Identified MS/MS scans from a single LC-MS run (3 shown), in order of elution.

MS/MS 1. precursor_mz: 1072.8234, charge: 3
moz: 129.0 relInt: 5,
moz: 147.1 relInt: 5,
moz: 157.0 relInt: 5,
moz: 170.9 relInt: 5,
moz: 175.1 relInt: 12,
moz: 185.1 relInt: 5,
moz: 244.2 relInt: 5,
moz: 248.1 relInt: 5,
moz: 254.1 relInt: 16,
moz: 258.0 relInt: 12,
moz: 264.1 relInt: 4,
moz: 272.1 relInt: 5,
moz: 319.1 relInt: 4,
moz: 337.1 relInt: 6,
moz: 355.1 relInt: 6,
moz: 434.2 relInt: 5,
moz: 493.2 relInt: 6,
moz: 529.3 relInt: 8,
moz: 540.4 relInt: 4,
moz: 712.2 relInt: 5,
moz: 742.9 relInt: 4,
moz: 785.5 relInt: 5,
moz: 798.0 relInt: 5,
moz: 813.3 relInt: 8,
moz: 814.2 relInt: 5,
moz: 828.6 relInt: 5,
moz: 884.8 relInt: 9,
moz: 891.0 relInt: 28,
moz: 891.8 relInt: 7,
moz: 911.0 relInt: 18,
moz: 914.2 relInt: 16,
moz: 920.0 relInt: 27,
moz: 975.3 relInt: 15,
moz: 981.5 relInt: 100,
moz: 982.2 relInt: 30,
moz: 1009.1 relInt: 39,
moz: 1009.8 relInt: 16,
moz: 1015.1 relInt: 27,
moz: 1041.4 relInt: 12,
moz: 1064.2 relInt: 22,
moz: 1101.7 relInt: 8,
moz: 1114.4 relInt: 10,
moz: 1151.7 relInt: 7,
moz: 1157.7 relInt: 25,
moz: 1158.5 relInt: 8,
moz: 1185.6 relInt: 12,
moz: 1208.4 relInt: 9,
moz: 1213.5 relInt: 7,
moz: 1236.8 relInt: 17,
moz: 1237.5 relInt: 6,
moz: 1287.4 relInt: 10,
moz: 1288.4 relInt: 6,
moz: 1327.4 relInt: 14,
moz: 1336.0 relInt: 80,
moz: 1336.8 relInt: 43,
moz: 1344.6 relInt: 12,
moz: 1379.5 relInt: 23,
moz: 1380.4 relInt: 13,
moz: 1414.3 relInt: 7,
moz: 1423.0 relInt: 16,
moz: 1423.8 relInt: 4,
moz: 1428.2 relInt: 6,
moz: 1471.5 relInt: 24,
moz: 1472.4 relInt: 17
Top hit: SSTPSSPTGTSSTDSGGQHLGWGEQQGQWLR
Estimated confidence: 0.99
Peak assignments:
moz: 129.0 relInt: 5 assignment: n/a,
moz: 147.1 relInt: 5 assignment: a2+,
moz: 157.0 relInt: 5 assignment: n/a,
moz: 170.9 relInt: 5 assignment: n/a,
moz: 175.1 relInt: 12 assignment: y1+ or b2+,
moz: 185.1 relInt: 5 assignment: n/a,
moz: 244.2 relInt: 5 assignment: n/a,
moz: 248.1 relInt: 5 assignment: a3+,
moz: 254.1 relInt: 16 assignment: n/a,
moz: 258.0 relInt: 12 assignment: b3-H2O+,
moz: 264.1 relInt: 4 assignment: n/a,
moz: 272.1 relInt: 5 assignment: n/a,
moz: 319.1 relInt: 4 assignment: n/a,
moz: 337.1 relInt: 6 assignment: n/a,
moz: 355.1 relInt: 6 assignment: b4-H2O+,
moz: 434.2 relInt: 5 assignment: n/a,
moz: 493.2 relInt: 6 assignment: n/a,
moz: 529.3 relInt: 8 assignment: b6-H2O+,
moz: 540.4 relInt: 4 assignment: n/a,
moz: 712.2 relInt: 5 assignment: n/a,
moz: 742.9 relInt: 4 assignment: n/a,
moz: 785.5 relInt: 5 assignment: n/a,
moz: 798.0 relInt: 5 assignment: y13++,
moz: 813.3 relInt: 8 assignment: n/a,
moz: 814.2 relInt: 5 assignment: n/a,
moz: 828.6 relInt: 5 assignment: n/a,
moz: 884.8 relInt: 9 assignment: n/a,
moz: 891.0 relInt: 28 assignment: n/a,
moz: 891.8 relInt: 7 assignment: n/a,
moz: 911.0 relInt: 18 assignment: n/a,
moz: 914.2 relInt: 16 assignment: n/a,
moz: 920.0 relInt: 27 assignment: y26+++,
moz: 975.3 relInt: 15 assignment: n/a,
moz: 981.5 relInt: 100 assignment: y28+++,
moz: 982.2 relInt: 30 assignment: n/a,
moz: 1009.1 relInt: 39 assignment: n/a,
moz: 1009.8 relInt: 16 assignment: n/a,
moz: 1015.1 relInt: 27 assignment: y29+++,
moz: 1041.4 relInt: 12 assignment: n/a,
moz: 1064.2 relInt: 22 assignment: n/a,
moz: 1101.7 relInt: 8 assignment: y9+,
moz: 1114.4 relInt: 10 assignment: y20++,
moz: 1151.7 relInt: 7 assignment: b24++,
moz: 1157.7 relInt: 25 assignment: y21++,
moz: 1158.5 relInt: 8 assignment: n/a,
moz: 1185.6 relInt: 12 assignment: n/a,
moz: 1208.4 relInt: 9 assignment: y22++,
moz: 1213.5 relInt: 7 assignment: n/a,
moz: 1236.8 relInt: 17 assignment: y23++,
moz: 1237.5 relInt: 6 assignment: n/a,
moz: 1287.4 relInt: 10 assignment: y10+ or y24++,
moz: 1288.4 relInt: 6 assignment: n/a,
moz: 1327.4 relInt: 14 assignment: n/a,
moz: 1336.0 relInt: 80 assignment: y25++,
moz: 1336.8 relInt: 43 assignment: n/a,
moz: 1344.6 relInt: 12 assignment: y11+,
moz: 1379.5 relInt: 23 assignment: y26++,
moz: 1380.4 relInt: 13 assignment: n/a,
moz: 1414.3 relInt: 7 assignment: n/a,
moz: 1423.0 relInt: 16 assignment: y27++,
moz: 1423.8 relInt: 4 assignment: n/a,
moz: 1428.2 relInt: 6 assignment: n/a,
moz: 1471.5 relInt: 24 assignment: y28++,
moz: 1472.4 relInt: 17 assignment: n/a

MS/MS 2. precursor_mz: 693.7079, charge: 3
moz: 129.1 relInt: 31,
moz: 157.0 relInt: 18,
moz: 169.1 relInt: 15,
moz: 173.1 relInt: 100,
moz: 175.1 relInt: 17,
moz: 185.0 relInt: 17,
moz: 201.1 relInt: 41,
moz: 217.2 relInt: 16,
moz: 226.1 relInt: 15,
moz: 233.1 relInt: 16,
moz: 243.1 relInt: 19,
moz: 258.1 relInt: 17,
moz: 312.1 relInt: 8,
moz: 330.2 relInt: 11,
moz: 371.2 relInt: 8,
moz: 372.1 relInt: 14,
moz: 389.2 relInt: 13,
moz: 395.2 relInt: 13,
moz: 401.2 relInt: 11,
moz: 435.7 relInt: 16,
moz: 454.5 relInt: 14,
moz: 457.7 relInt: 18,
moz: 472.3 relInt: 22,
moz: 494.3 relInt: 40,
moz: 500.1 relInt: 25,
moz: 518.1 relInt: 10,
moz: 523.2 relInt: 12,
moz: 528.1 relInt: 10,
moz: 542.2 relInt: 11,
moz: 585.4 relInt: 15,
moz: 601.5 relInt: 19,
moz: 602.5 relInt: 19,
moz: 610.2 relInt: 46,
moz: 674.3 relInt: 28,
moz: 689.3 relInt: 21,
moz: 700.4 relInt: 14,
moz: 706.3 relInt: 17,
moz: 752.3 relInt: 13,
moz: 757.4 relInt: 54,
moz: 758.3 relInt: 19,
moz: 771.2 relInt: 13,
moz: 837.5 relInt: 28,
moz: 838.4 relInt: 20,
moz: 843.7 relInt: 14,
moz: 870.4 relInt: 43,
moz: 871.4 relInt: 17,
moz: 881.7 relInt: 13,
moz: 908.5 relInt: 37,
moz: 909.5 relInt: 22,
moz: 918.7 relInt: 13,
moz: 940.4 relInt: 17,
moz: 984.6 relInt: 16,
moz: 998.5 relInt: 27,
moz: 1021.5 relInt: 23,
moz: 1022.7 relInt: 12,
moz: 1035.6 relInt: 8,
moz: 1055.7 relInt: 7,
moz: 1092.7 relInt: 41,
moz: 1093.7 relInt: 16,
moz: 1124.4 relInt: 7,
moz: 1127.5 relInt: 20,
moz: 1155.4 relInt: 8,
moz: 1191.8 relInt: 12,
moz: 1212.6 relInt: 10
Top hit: SIEATGNSQVAIATELPLHK
Estimated confidence: 0.90
Peak assignments:
moz: 129.1 relInt: 31 assignment: y1-H2O+,
moz: 157.0 relInt: 18 assignment: n/a,
moz: 169.1 relInt: 15 assignment: n/a,
moz: 173.1 relInt: 100 assignment: a2+,
moz: 175.1 relInt: 17 assignment: n/a,
moz: 185.0 relInt: 17 assignment: n/a,
moz: 201.1 relInt: 41 assignment: b2+,
moz: 217.2 relInt: 16 assignment: n/a,
moz: 226.1 relInt: 15 assignment: n/a,
moz: 233.1 relInt: 16 assignment: n/a,
moz: 243.1 relInt: 19 assignment: n/a,
moz: 258.1 relInt: 17 assignment: n/a,
moz: 312.1 relInt: 8 assignment: b3-H2O+,
moz: 330.2 relInt: 11 assignment: b3+,
moz: 371.2 relInt: 8 assignment: n/a,
moz: 372.1 relInt: 14 assignment: n/a,
moz: 389.2 relInt: 13 assignment: n/a,
moz: 395.2 relInt: 13 assignment: n/a,
moz: 401.2 relInt: 11 assignment: b4+,
moz: 435.7 relInt: 16 assignment: n/a,
moz: 454.5 relInt: 14 assignment: n/a,
moz: 457.7 relInt: 18 assignment: n/a,
moz: 472.3 relInt: 22 assignment: n/a,
moz: 494.3 relInt: 40 assignment: y4+,
moz: 500.1 relInt: 25 assignment: n/a,
moz: 518.1 relInt: 10 assignment: n/a,
moz: 523.2 relInt: 12 assignment: n/a,
moz: 528.1 relInt: 10 assignment: n/a,
moz: 542.2 relInt: 11 assignment: n/a,
moz: 585.4 relInt: 15 assignment: n/a,
moz: 601.5 relInt: 19 assignment: n/a,
moz: 602.5 relInt: 19 assignment: n/a,
moz: 610.2 relInt: 46 assignment: n/a,
moz: 674.3 relInt: 28 assignment: n/a,
moz: 689.3 relInt: 21 assignment: n/a,
moz: 700.4 relInt: 14 assignment: n/a,
moz: 706.3 relInt: 17 assignment: n/a,
moz: 752.3 relInt: 13 assignment: n/a,
moz: 757.4 relInt: 54 assignment: n/a,
moz: 758.3 relInt: 19 assignment: n/a,
moz: 771.2 relInt: 13 assignment: n/a,
moz: 837.5 relInt: 28 assignment: y7+,
moz: 838.4 relInt: 20 assignment: n/a,
moz: 843.7 relInt: 14 assignment: n/a,
moz: 870.4 relInt: 43 assignment: b9-H2O+,
moz: 871.4 relInt: 17 assignment: n/a,
moz: 881.7 relInt: 13 assignment: n/a,
moz: 908.5 relInt: 37 assignment: y8+,
moz: 909.5 relInt: 22 assignment: y8+ isotope,
moz: 918.7 relInt: 13 assignment: n/a,
moz: 940.4 relInt: 17 assignment: n/a,
moz: 984.6 relInt: 16 assignment: n/a,
moz: 998.5 relInt: 27 assignment: n/a,
moz: 1021.5 relInt: 23 assignment: y9+,
moz: 1022.7 relInt: 12 assignment: y9+ isotope,
moz: 1035.6 relInt: 8 assignment: n/a,
moz: 1055.7 relInt: 7 assignment: n/a,
moz: 1092.7 relInt: 41 assignment: y10+,
moz: 1093.7 relInt: 16 assignment: y10+ isotope,
moz: 1124.4 relInt: 7 assignment: n/a,
moz: 1127.5 relInt: 20 assignment: n/a,
moz: 1155.4 relInt: 8 assignment: n/a,
moz: 1191.8 relInt: 12 assignment: y11+,
moz: 1212.6 relInt: 10 assignment: n/a

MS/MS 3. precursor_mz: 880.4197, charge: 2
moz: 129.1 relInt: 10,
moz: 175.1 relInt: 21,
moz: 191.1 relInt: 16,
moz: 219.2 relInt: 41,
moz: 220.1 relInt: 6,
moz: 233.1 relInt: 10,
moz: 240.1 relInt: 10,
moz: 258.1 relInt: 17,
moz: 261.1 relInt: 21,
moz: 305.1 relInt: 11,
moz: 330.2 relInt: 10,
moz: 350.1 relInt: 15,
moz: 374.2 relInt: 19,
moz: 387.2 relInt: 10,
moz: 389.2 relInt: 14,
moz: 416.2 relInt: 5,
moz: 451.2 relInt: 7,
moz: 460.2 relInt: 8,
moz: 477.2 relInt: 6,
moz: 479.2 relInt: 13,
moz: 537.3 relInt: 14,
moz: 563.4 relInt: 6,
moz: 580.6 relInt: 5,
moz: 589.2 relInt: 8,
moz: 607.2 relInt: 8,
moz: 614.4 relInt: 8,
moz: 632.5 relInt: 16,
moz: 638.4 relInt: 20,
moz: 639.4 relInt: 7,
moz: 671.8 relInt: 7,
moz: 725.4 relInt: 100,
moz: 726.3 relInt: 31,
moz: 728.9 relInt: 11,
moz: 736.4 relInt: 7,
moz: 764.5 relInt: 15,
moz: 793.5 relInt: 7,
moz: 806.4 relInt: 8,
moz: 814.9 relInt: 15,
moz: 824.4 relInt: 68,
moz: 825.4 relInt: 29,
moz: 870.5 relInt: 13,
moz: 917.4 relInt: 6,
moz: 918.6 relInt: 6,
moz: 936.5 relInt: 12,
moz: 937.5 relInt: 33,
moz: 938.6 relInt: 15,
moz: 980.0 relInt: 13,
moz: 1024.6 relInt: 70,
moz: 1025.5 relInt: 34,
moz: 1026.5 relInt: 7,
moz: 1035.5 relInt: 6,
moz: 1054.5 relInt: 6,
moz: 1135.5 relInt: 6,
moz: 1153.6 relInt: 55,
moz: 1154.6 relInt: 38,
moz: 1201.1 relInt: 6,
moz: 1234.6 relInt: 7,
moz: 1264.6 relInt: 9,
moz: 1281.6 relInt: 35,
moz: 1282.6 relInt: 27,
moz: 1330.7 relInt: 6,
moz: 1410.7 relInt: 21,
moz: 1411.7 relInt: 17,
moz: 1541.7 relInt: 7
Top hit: FAMEQESLVSTYAQR
Estimated confidence: 0.99
Peak assignments:
moz: 129.1 relInt: 10 assignment: n/a,
moz: 175.1 relInt: 21 assignment: y1+,
moz: 191.1 relInt: 16 assignment: a2+,
moz: 219.2 relInt: 41 assignment: b2+,
moz: 220.1 relInt: 6 assignment: n/a,
moz: 233.1 relInt: 10 assignment: n/a,
moz: 240.1 relInt: 10 assignment: n/a,
moz: 258.1 relInt: 17 assignment: n/a,
moz: 261.1 relInt: 21 assignment: n/a,
moz: 305.1 relInt: 11 assignment: n/a,
moz: 330.2 relInt: 10 assignment: n/a,
moz: 350.1 relInt: 15 assignment: b3+,
moz: 374.2 relInt: 19 assignment: y3+,
moz: 387.2 relInt: 10 assignment: n/a,
moz: 389.2 relInt: 14 assignment: n/a,
moz: 416.2 relInt: 5 assignment: n/a,
moz: 451.2 relInt: 7 assignment: a4+,
moz: 460.2 relInt: 8 assignment: n/a,
moz: 477.2 relInt: 6 assignment: n/a,
moz: 479.2 relInt: 13 assignment: b4+,
moz: 537.3 relInt: 14 assignment: y4+,
moz: 563.4 relInt: 6 assignment: n/a,
moz: 580.6 relInt: 5 assignment: n/a,
moz: 589.2 relInt: 8 assignment: b5-H2O+,
moz: 607.2 relInt: 8 assignment: b5+,
moz: 614.4 relInt: 8 assignment: n/a,
moz: 632.5 relInt: 16 assignment: y11-H2O++,
moz: 638.4 relInt: 20 assignment: y5+,
moz: 639.4 relInt: 7 assignment: y5+ isotope,
moz: 671.8 relInt: 7 assignment: n/a,
moz: 725.4 relInt: 100 assignment: y6+,
moz: 726.3 relInt: 31 assignment: y6+ isotope,
moz: 728.9 relInt: 11 assignment: n/a,
moz: 736.4 relInt: 7 assignment: b6+,
moz: 764.5 relInt: 15 assignment: n/a,
moz: 793.5 relInt: 7 assignment: n/a,
moz: 806.4 relInt: 8 assignment: n/a,
moz: 814.9 relInt: 15 assignment: n/a,
moz: 824.4 relInt: 68 assignment: y7+,
moz: 825.4 relInt: 29 assignment: y7+ isotope,
moz: 870.5 relInt: 13 assignment: n/a,
moz: 917.4 relInt: 6 assignment: n/a,
moz: 918.6 relInt: 6 assignment: n/a,
moz: 936.5 relInt: 12 assignment: b8+,
moz: 937.5 relInt: 33 assignment: y8+,
moz: 938.6 relInt: 15 assignment: y8+ isotope,
moz: 980.0 relInt: 13 assignment: n/a,
moz: 1024.6 relInt: 70 assignment: y9+,
moz: 1025.5 relInt: 34 assignment: y9+ isotope,
moz: 1026.5 relInt: 7 assignment: n/a,
moz: 1035.5 relInt: 6 assignment: b9+,
moz: 1054.5 relInt: 6 assignment: n/a,
moz: 1135.5 relInt: 6 assignment: y10-H2O+,
moz: 1153.6 relInt: 55 assignment: y10+,
moz: 1154.6 relInt: 38 assignment: y10+ isotope,
moz: 1201.1 relInt: 6 assignment: n/a,
moz: 1234.6 relInt: 7 assignment: n/a,
moz: 1264.6 relInt: 9 assignment: y11-NH3+,
moz: 1281.6 relInt: 35 assignment: y11+,
moz: 1282.6 relInt: 27 assignment: y11+ isotope,
moz: 1330.7 relInt: 6 assignment: n/a,
moz: 1410.7 relInt: 21 assignment: y12+,
moz: 1411.7 relInt: 17 assignment: y12+ isotope,
moz: 1541.7 relInt: 7 assignment: y13+

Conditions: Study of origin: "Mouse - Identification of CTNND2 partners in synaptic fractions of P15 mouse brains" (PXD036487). In terms of species, the sample is from Mus musculus. Conditions of this sample: strain: Swiss; material: brain synaptic membrane fraction; time: postnatal day 15. Peptides were generated by digestion with trypsin. For these measurements the instrument was Orbitrap Fusion and fragmentation was done by HCD. Fragment m/z values are accurate only to about 0.5.